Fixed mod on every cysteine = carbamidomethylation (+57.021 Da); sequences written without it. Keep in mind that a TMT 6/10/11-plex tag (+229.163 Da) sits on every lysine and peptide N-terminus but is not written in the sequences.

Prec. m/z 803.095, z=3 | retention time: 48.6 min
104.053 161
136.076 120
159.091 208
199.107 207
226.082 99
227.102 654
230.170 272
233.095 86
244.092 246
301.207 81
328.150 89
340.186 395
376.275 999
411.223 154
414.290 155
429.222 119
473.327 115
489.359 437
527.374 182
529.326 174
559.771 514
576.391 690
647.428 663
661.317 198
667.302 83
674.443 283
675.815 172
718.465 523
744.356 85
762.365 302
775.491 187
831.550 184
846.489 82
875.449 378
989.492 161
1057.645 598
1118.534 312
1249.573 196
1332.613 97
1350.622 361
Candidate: ENGMTINEMTPELAASLK (confident)
Mods: only the fixed ones
Molecular formula: C97[13C]8H177N23[15N]2O34S2
Matched intensity: 79%
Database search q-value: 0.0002
Protein's organism: Oceanidesulfovibrio marinus
Measured neutral mass: 2406.263 Da
Stretches of unproven order: E1-M4, P11-E12
Fragment assignments: {"y1": 376.28, "y2": 489.36, "y3": 576.39, "y4": 647.43, "y5": 718.47, "y6": 831.55, "y8": 1057.65, "y8^2": 529.33, "b4": 661.32, "b5": 762.37, "b6": 875.45, "b7": 989.49, "b8": 1118.53, "b9": 1249.57, "b10": 1350.62, "b5-H2O": 744.36, "b10-H2O": 1332.61, "TP internal": 199.11, "NE-H2O internal": 226.08, "PE internal": 227.10, "MT internal": 233.10, "NE internal": 244.09, "TPE internal": 328.15, "PEL internal": 340.19, "PELA internal": 411.22, "M immonium": 104.05, "intact tag": 230.17}

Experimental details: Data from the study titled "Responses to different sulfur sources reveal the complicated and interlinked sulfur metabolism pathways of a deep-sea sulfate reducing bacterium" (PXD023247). Species: Oceanidesulfovibrio marinus. Recorded for this sample: run type: fraction series; strain: CS1; material: cells. The proteins underwent trypsin digestion. Mass spectrometer: Q Exactive Plus. Fragmentation method: HCD.